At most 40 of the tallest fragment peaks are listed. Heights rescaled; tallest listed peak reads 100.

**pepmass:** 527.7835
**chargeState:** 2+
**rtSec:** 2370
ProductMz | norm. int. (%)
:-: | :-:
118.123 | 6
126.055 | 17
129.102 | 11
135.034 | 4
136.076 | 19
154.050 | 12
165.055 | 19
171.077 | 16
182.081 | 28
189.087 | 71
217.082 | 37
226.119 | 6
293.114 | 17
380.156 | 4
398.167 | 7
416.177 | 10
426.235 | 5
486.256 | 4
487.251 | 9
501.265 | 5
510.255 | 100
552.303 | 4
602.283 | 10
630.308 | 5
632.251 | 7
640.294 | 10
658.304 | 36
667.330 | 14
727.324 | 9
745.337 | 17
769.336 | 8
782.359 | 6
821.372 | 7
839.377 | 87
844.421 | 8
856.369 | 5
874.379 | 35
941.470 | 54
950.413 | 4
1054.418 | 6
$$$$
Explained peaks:
immonium Y 136.076
y1 182.081
y2-H2O 293.114
y5 602.283
y7 844.421
y8 941.470
Assignment: IPNKPPPEY [99%]
PTMs: none
Theoretical neutral mass: 1053.5495 Da
Mass error: +2.8 ppm
From protein: Tyrosine-protein phosphatase non-receptor type 14 (PTPN14, Q15678)
Taxon: Homo sapiens
Observed mass: 1053.552 Da
Probably co-isolated: SEGDDKIEY [z=2] - b2 217.082, y4 552.303, b6 632.251, y5 667.330, b7 745.337, y6 782.359, y7 839.377, b8 874.379

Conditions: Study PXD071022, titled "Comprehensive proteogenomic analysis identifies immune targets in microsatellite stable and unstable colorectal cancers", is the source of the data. The sample under study is from Homo sapiens. The sample: material: primary tumor tissue (sigmoid colon); clinical group: colon adenocarcinoma; extract: HLA class I peptides (W6/32 immunoprecipitation). Enzyme field: none; sample not digested. Instrument for these spectra: Orbitrap Ascend.